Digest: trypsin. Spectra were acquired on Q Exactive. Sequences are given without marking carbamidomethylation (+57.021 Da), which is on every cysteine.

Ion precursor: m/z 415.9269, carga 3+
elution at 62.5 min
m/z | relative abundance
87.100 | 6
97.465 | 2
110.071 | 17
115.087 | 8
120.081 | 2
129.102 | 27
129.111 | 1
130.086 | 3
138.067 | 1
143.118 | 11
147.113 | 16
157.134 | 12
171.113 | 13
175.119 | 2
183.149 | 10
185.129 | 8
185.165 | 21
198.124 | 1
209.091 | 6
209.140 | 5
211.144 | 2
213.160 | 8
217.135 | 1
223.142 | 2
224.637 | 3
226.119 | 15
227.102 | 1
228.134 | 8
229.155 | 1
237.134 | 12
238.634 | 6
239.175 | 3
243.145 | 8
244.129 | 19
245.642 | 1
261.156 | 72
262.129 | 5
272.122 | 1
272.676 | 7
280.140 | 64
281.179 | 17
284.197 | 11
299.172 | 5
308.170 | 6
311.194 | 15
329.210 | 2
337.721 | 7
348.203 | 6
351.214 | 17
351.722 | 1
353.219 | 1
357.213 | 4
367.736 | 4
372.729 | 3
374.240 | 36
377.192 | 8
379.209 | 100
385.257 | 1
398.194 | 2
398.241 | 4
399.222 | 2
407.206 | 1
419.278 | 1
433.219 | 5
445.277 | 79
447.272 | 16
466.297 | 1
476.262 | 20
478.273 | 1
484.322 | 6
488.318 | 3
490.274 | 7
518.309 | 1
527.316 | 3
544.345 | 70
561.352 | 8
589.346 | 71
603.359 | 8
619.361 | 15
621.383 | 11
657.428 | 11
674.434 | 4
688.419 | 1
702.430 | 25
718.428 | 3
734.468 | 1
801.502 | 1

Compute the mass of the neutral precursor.
Taking the proton mass 1.00728 off the m/z and then multiplying by 3 gives 1244.759 Da.

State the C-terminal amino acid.
K, that is, lysine.

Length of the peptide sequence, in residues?
Residues: 12.

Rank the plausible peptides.
AAHVPLIVAINK
ID confidence: near certain, 99%

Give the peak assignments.
110.071 [imm H], 115.087 [a2], 129.102 [y1-H2O], 130.086 [y1-NH3], 143.118 [internal VA-CO], 147.113 [y1], 157.134 [internal AI-CO], 171.113 [internal VA], 183.149 [internal PL-CO], 185.129 [internal AI], 185.165 [internal IV-CO], 209.140 [internal HV-CO], 211.144 [internal PL], 213.160 [internal IV], 223.142 [y4^2], 228.134 [internal IN], 237.134 [internal HV], 238.634 [b5^2], 243.145 [y2-H2O], 244.129 [y2-NH3], 261.156 [y2], 262.129 [b3-H2O], 272.676 [y5^2], 280.140 [b3], 284.197 [internal IVA], 299.172 [internal AIN], 308.170 [internal AHV], 351.214 [a4], 351.722 [b7^2], 357.213 [y3-NH3], 374.240 [y3], 379.209 [b4], 398.241 [internal VAIN], 445.277 [y4], 447.272 [internal HVPL], 476.262 [b5], 527.316 [y5-NH3], 544.345 [y5], 561.352 [a6], 589.346 [b6], 657.428 [y6], 674.434 [a7], 702.430 [b7], 801.502 [b8]

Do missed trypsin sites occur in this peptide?
The peptide contains none.

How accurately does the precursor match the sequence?
The calculated m/z equals 415.9274; accordingly, the error equals -1.3 ppm.

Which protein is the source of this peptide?
Translation initiation factor IF-2 (infB, A0ABX6EI45, Methylocystis rosea), residues 469 to 480.